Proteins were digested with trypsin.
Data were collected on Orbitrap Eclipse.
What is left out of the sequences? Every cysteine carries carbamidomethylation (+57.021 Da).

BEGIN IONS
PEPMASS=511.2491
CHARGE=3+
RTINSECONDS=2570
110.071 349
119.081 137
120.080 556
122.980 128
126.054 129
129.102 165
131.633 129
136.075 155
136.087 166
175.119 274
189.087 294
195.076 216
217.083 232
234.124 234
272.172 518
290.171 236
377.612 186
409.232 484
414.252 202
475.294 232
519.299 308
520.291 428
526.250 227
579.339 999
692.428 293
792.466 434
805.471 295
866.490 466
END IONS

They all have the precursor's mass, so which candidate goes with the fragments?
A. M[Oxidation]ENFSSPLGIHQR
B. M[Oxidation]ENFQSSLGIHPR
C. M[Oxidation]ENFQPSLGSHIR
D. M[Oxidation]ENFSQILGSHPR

B
Matched b and y ions per candidate: 1 for A, 7 for B, 2 for C and 3 for D.

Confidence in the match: 0.99
Annotation:
175.119: y1
272.172: y2
409.232: y3
579.339: y5
290.171: y5^2
692.428: y6
866.490: y8
110.071: immonium H
120.080: immonium F